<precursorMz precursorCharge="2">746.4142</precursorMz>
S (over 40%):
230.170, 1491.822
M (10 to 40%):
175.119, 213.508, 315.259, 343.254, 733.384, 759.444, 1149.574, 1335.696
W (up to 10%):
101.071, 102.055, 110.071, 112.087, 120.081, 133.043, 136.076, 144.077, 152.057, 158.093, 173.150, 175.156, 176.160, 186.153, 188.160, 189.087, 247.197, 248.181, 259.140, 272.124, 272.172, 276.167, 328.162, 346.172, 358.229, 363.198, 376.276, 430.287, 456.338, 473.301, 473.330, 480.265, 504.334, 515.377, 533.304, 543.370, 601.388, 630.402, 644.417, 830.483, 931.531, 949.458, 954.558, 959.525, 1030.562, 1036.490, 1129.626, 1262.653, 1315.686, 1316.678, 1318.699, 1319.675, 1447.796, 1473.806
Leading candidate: [TMT6plex]-LLSTDAEAVSTR - confident
Modifications: a TMT 6/10/11-plex tag on the N-terminus
Molecular formula: C60[13C]4H111N16[15N]O23
Theoretical neutral mass: 1490.8143 Da
Share of listed intensity explained: 71%
Cleavages seen: 11 of 11
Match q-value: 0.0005
Protein: Transcription initiation factor TFIID subunit 7 (TAF7, Q15545)
Location: 169-180
Species: Homo sapiens
Order not shown by the fragments: none
Peak identities: 102.055 E immonium; 112.087 R-NH3 immonium; 158.093 y1-NH3; 175.119 y1; 230.170 cleaved tag; 259.140 y2-NH3; 272.124 AEA internal; 276.167 y2; 315.259 a1; 343.254 b1; 346.172 y3-NH3; 363.198 y3; 456.338 b2; 515.377 a3; 533.304 y5; 543.370 b3; 644.417 b4; 733.384 y7; 759.444 b5; 830.483 b6; 931.531 a7; 949.458 y9; 959.525 b7; 1030.562 b8; 1036.490 y10; 1129.626 b9; 1149.574 y11; 1491.822 precursor

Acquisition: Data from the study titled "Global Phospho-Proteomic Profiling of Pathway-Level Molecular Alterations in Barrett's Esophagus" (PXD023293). The origin of the sample is Homo sapiens. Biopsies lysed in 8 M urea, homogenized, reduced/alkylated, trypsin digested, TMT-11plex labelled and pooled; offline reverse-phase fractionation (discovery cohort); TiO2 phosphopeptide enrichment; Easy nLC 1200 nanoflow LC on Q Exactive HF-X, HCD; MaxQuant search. Conditions of this sample: material: esophageal biopsy; multiplexed: Barrett's esophagus, paired adjacent normal and non-Barrett's control biopsies. Digested with trypsin. Note that the instrument was Q Exactive HF-X. Charge deconvolution was applied to those fragments whose charge was readable.